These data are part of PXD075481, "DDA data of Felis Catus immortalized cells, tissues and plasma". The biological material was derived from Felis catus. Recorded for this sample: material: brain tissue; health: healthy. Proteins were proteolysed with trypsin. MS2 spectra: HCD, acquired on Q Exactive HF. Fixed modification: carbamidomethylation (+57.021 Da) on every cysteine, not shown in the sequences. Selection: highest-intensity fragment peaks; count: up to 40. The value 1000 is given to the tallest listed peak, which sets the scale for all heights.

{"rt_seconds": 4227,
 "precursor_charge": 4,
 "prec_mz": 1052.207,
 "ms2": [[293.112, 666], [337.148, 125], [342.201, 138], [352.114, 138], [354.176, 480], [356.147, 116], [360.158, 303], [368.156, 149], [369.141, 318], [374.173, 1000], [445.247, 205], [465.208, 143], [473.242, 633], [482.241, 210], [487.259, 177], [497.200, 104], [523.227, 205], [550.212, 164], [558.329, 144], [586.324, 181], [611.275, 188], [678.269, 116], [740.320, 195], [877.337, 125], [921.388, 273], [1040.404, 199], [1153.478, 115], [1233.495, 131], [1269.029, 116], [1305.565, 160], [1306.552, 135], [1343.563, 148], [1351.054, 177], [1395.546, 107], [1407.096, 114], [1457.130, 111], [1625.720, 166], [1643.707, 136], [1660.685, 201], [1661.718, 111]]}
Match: LMEVLYASEEHEGHPEEPEAEEQVHEQQPQQQEEY, probability 0.60; alternatively another sequence or form, probability 0.40
Precursor neutral mass: 4204.799 Da
Assigned peaks: 293.11 = y2-H2O | 342.20 = int EVL | 354.18 = int QQP | 356.15 = int PEE | 360.16 = int MEV | 374.17 = b3 | 445.25 = a4 | 473.24 = b4 | 523.23 = int HEQQ | 550.21 = y4-H2O | 558.33 = a5 | 586.32 = b5 | 611.28 = int PQQQE | 678.27 = y5-H2O | 740.32 = int PQQQEE | 921.39 = y7 | 1306.55 = y10 | 1351.05 = y22-NH3^2+ | 1625.72 = b14